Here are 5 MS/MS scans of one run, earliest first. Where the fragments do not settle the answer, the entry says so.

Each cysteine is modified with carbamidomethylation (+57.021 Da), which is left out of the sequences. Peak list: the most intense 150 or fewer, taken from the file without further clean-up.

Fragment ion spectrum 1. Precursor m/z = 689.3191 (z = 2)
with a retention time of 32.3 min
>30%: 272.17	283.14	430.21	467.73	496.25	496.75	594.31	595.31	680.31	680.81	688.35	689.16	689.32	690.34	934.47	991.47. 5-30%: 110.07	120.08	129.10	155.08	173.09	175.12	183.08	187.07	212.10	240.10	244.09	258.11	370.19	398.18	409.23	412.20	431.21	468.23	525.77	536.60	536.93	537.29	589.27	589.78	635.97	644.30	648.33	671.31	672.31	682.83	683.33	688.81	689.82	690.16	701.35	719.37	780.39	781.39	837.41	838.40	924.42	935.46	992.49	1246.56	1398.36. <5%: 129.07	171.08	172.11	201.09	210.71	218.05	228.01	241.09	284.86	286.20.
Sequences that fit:
1. EAGEGPGWGGAHPR | 0.99
Modifications: none | Mass error: +1.1 ppm | Share of listed intensity explained: 53% | Bonds covered: 11 of 13
Peak labels: y1+ = 175.12; y2+ = 272.17; y3+ = 409.23; y5+ = 537.29; y6+ = 594.31; y7+ = 780.39; y8+ = 837.41; y9+ = 934.47; y9++ = 467.73; y10+ = 991.47; y10++ = 496.25; y12++ = 589.27; b2+ = 201.09; b3+ = 258.11; b2-H2O+ = 183.08; b3-H2O+ = 240.10; a2+ = 173.09; precursor-H2O++ = 680.31; precursor-NH3++ = 680.81; AG internal = 129.07; GP internal = 155.08; GE internal = 187.07; GPG internal = 212.10; GEG internal = 244.09; GPGW internal = 398.18; immonium H = 110.07; y9++ iso1 = 468.23; y10++ iso1 = 496.75; y12++ iso1 = 589.78; y6+ iso1 = 595.31; y7+ iso1 = 781.39; y10+ iso1 = 992.49

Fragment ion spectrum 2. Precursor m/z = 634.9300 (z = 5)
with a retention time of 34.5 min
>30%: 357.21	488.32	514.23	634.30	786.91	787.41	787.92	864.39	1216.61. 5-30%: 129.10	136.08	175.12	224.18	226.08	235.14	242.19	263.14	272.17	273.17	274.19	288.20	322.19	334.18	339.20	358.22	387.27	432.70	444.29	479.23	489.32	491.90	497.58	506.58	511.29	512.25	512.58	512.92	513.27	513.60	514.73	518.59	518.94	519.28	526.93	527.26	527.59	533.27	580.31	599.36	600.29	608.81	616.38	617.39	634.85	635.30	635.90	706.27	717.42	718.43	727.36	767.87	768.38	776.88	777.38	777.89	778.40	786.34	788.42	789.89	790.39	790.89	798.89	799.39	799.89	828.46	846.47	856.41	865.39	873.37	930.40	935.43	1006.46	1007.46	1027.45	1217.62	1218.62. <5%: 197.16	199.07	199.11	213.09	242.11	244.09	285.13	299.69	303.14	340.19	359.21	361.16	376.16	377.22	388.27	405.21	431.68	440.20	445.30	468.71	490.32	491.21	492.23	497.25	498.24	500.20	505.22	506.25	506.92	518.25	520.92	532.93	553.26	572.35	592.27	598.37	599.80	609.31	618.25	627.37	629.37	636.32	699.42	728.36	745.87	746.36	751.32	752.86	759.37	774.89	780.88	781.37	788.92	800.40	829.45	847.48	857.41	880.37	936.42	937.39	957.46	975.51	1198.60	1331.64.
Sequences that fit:
1. KLAEN[Deamidated]AAIQGETLQEELDKIEETEKAIR | 0.35
2. KLAENAAIQ[Deamidated]GETLQEELDKIEETEKAIR | 0.30
3. KLAENAAIQGETLQ[Deamidated]EELDKIEETEKAIR | 0.15
4. KLAENAAIQGETLQEELDKIEETEKAIR picked at isotope +1 | 0.05
Peak labels for the leading candidate: y1+ = 175.12; y2+ = 288.20; y5+ = 616.38; y6+ = 717.42; y6++ = 359.21; y7+ = 846.47; y8+ = 975.51; y27^5 = 609.31; b2+ = 242.19; y5-H2O++ = 299.69; y6-H2O+ = 699.42; y7-H2O+ = 828.46; y7-NH3+ = 829.45; b2-H2O+ = 224.18; y5+ iso1 = 617.39; y6+ iso1 = 718.43; y7+ iso1 = 847.48

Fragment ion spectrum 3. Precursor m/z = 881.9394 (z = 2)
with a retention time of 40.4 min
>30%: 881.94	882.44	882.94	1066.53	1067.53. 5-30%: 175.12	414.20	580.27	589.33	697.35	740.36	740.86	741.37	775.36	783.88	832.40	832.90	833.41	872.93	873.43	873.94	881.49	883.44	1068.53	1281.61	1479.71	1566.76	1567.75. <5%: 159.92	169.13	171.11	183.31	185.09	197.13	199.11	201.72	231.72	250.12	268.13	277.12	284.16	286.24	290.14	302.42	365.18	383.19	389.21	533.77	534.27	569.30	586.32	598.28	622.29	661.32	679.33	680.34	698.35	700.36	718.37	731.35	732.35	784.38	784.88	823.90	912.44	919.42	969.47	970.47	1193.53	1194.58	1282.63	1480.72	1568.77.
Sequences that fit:
1. VPSPTSQPGGHESLVDR | 0.99
Modifications: none | Mass error: -0.2 ppm | Share of listed intensity explained: 89% | Bonds covered: 13 of 16
Peak labels: y1+ = 175.12; y2+ = 290.14; y3+ = 389.21; y5+ = 589.33; y6+ = 718.37; y8+ = 912.44; y9+ = 969.47; y10+ = 1066.53; y10++ = 533.77; y11+ = 1194.58; y12+ = 1281.61; y14+ = 1479.71; y14++ = 740.36; y15+ = 1566.76; y15++ = 783.88; y16++ = 832.40; b2+ = 197.13; b3+ = 284.16; b6+ = 569.30; b7+ = 697.35; y6-H2O+ = 700.36; y14-H2O++ = 731.35; y15-NH3++ = 775.36; y16-NH3++ = 823.90; b7-H2O+ = 679.33; b13-H2O++ = 622.29; a2+ = 169.13; precursor-H2O++ = 872.93; precursor-NH3++ = 873.43; precursor++ = 881.94; PT-CO internal = 171.11; PS internal = 185.09; PT internal = 199.11; PSPT internal = 383.19; PTSQ internal = 414.20; PSPTSQ internal = 598.28; y10++ iso1 = 534.27; y14++ iso1 = 740.86; y14++ iso2 = 741.37; y15++ iso1 = 784.38; y15++ iso2 = 784.88; y16++ iso1 = 832.90; precursor-NH3++ iso1 = 873.94; precursor++ iso1 = 882.44; precursor++ iso2 = 882.94; precursor++ iso3 = 883.44; y9+ iso1 = 970.47; y10+ iso1 = 1067.53; y10+ iso2 = 1068.53; y14+ iso1 = 1480.72; y15+ iso1 = 1567.75; y15+ iso2 = 1568.77

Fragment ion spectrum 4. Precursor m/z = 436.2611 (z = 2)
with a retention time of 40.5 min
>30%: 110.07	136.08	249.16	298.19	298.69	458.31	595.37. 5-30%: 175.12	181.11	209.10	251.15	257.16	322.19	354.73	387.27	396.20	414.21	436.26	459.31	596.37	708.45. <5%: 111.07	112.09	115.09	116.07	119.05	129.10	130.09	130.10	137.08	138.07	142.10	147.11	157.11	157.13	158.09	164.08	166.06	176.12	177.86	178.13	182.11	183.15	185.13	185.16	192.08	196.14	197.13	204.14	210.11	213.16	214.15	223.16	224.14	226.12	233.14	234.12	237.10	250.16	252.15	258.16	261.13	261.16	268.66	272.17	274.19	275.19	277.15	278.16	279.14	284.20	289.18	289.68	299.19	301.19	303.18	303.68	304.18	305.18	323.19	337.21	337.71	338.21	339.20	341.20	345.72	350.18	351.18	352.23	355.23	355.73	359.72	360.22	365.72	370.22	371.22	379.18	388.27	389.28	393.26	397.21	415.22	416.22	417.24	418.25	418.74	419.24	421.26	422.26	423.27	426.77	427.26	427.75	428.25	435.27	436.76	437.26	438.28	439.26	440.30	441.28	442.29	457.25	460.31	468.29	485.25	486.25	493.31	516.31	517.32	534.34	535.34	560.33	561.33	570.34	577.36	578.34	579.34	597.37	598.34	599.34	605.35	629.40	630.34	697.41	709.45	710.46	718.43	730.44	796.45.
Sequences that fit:
1. YLHAIVR | 0.99
Modifications: none | Mass error: +0.1 ppm | Share of listed intensity explained: 91% | Bonds covered: 6 of 6
Peak labels: y1+ = 175.12; y2+ = 274.19; y3+ = 387.27; y4+ = 458.31; y5+ = 595.37; y5++ = 298.19; y6+ = 708.45; y6++ = 354.73; b2+ = 277.15; b3+ = 414.21; b4+ = 485.25; b5+ = 598.34; b6+ = 697.41; y1-H2O+ = 157.11; y1-NH3+ = 158.09; y2-NH3+ = 257.16; y4-H2O+ = 440.30; y4-NH3+ = 441.28; y5-NH3+ = 578.34; b3-H2O+ = 396.20; b4-H2O++ = 234.12; a2+ = 249.16; a4+ = 457.25; a5+ = 570.34; precursor-NH3++ = 427.75; precursor++ = 436.26; AI-CO internal = 157.13; HA-CO internal = 181.11; AI internal = 185.13; IV-CO internal = 185.16; HA internal = 209.10; IV internal = 213.16; LH-CO internal = 223.16; LH internal = 251.15; AIV internal = 284.20; LHA internal = 322.19; HAIV internal = 421.26; LHAI internal = 435.27; immonium H = 110.07; immonium R-NH3 = 112.09; immonium Y = 136.08; immonium H iso1 = 111.07; immonium Y iso1 = 137.08; y1+ iso1 = 176.12; HA-CO internal iso1 = 182.11; HA internal iso1 = 210.11; a2+ iso1 = 250.16; LH internal iso1 = 252.15; y2-NH3+ iso1 = 258.16; y2+ iso1 = 275.19; b2+ iso1 = 278.16; y5++ iso1 = 298.69; y5++ iso2 = 299.19; LHA internal iso1 = 323.19; y6++ iso1 = 355.23; y6++ iso2 = 355.73; y3+ iso1 = 388.27; y3+ iso2 = 389.28; b3-H2O+ iso1 = 397.21; b3+ iso1 = 415.22; b3+ iso2 = 416.22; HAIV internal iso1 = 422.26; precursor-NH3++ iso1 = 428.25; precursor++ iso1 = 436.76; precursor++ iso2 = 437.26; y4-NH3+ iso1 = 442.29; y4+ iso1 = 459.31; y4+ iso2 = 460.31; b4+ iso1 = 486.25; y5-NH3+ iso1 = 579.34; y5+ iso1 = 596.37; y5+ iso2 = 597.37; b5+ iso1 = 599.34; y6+ iso1 = 709.45; y6+ iso2 = 710.46

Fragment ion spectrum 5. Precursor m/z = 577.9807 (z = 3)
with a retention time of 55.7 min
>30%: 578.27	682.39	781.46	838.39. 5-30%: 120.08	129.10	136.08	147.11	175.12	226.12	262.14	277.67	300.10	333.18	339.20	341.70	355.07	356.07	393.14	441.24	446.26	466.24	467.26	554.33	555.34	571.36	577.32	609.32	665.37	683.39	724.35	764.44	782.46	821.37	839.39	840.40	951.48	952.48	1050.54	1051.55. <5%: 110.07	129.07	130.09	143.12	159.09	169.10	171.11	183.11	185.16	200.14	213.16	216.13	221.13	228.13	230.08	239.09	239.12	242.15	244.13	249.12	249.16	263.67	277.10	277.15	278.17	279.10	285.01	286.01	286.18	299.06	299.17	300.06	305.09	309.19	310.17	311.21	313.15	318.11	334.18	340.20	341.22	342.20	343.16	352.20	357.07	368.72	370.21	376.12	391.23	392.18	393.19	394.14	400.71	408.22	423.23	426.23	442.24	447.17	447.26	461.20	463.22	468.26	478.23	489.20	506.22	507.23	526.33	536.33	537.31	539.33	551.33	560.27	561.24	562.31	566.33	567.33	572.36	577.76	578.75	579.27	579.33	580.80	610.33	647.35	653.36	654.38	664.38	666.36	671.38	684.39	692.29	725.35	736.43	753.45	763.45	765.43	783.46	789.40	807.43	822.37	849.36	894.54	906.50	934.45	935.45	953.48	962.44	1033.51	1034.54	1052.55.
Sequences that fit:
1. KSPAGLQVLNDYLADK | 0.99
Modifications: none | Mass error: -0.0 ppm | Share of listed intensity explained: 64% | Bonds covered: 12 of 15
Peak labels: y1+ = 147.11; y2+ = 262.14; y3+ = 333.18; y4+ = 446.26; y5+ = 609.32; y6+ = 724.35; y7+ = 838.39; y8+ = 951.48; y9+ = 1050.54; b2+ = 216.13; b5+ = 441.24; b5++ = 221.13; b6+ = 554.33; b6++ = 277.67; b7+ = 682.39; b7++ = 341.70; b8+ = 781.46; b8++ = 391.23; b9+ = 894.54; b11++ = 562.31; y1-H2O+ = 129.10; y1-NH3+ = 130.09; y2-H2O+ = 244.13; y7-NH3+ = 821.37; y8-NH3+ = 934.45; y9-NH3+ = 1033.51; y10-H2O++ = 580.80; b5-H2O+ = 423.23; b6-NH3+ = 537.31; b7-H2O+ = 664.38; b7-NH3+ = 665.37; b8-H2O+ = 763.45; a6+ = 526.33; AG internal = 129.07; GL-CO internal = 143.12; PA internal = 169.10; GL internal = 171.11; VL-CO internal = 185.16; QV-CO internal = 200.14; VL internal = 213.16; PAG internal = 226.12; QV internal = 228.13; ND internal = 230.08; LQ internal = 242.15; YL-CO internal = 249.16; YL internal = 277.15; DY internal = 279.10; GLQ internal = 299.17; SPAG internal = 313.15; PAGL internal = 339.20; LQV internal = 341.22; LND internal = 343.16; AGLQ internal = 370.21; DYL internal = 392.18; NDY internal = 393.14; DYLA internal = 463.22; PAGLQ internal = 467.26; PAGLQV internal = 566.33; immonium Y = 136.08; b6++ iso1 = 278.17; y3+ iso1 = 334.18; PAGL internal iso1 = 340.20; b7++ iso1 = 342.20; NDY internal iso1 = 394.14; y4+ iso1 = 447.26; PAGLQ internal iso1 = 468.26; b6+ iso1 = 555.34; PAGLQV internal iso1 = 567.33; y5+ iso1 = 610.33; b7+ iso1 = 683.39; b7+ iso2 = 684.39; y6+ iso1 = 725.35; b8+ iso1 = 782.46; b8+ iso2 = 783.46; y7-NH3+ iso1 = 822.37; y7+ iso1 = 839.39; y7+ iso2 = 840.40; y8-NH3+ iso1 = 935.45; y8+ iso1 = 952.48; y8+ iso2 = 953.48; y9+ iso1 = 1051.55; y9+ iso2 = 1052.55

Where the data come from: Source species: Homo sapiens. Fragmented using HCD.